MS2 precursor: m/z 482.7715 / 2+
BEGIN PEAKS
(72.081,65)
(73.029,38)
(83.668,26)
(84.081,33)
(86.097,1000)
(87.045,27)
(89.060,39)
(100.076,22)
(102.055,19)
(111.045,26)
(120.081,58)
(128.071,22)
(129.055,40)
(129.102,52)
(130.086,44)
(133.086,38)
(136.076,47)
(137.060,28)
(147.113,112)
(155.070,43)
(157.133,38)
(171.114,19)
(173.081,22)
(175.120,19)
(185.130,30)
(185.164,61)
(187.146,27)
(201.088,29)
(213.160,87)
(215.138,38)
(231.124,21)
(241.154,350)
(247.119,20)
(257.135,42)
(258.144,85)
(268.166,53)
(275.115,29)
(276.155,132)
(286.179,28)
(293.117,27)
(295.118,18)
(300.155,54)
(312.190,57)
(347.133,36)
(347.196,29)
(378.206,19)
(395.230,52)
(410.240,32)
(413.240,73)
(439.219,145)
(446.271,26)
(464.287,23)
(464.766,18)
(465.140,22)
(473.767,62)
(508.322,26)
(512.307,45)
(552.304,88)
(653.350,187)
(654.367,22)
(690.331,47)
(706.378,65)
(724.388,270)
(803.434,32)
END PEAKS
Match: [Formyl]-VLATLYEK (fairly confident)
Modifications: formylation on the N-terminus
Theoretical neutral mass: 963.5277 Da
Explained intensity: 73%
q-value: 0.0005
Neutral mass: 963.528 Da
Fragment ions:
72.081,immonium V
84.081,immonium K-NH3
86.097,immonium L/I
100.076,a1+
102.055,immonium E
128.071,b1+
129.102,y1-H2O+
130.086,y1-NH3+
136.076,immonium Y
147.113,y1+
157.133,int(LA-CO)
185.130,int(LA)
187.146,int(TL-CO)
213.160,a2+
215.138,int(TL)
241.154,b2+
258.144,y2-H2O+
276.155,y2+
312.190,b3+
395.230,b4-H2O+
413.240,b4+
439.219,y3+
473.767,parent-H2O++
552.304,y4+
653.350,y5+
706.378,y6-H2O+
724.388,y6+

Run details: Taxonomy: Arabidopsis thaliana. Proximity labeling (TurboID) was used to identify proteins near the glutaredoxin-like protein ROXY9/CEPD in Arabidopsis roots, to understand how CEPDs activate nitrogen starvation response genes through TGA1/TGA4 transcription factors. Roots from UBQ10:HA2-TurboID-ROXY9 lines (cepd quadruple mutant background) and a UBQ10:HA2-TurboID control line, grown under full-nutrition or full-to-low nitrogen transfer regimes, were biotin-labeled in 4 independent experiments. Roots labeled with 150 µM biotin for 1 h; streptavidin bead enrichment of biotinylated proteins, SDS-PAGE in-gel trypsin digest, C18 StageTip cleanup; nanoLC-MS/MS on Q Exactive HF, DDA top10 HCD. Sample details: strain: Col-0; material: root; treatment: biotin 150 µM, 1 h; extract: streptavidin pull-down of biotinylated proteins. Digestion: trypsin. Measurements were performed with Q Exactive HF as the instrument. The software merged each recognised isotope cluster into one peak at charge 1.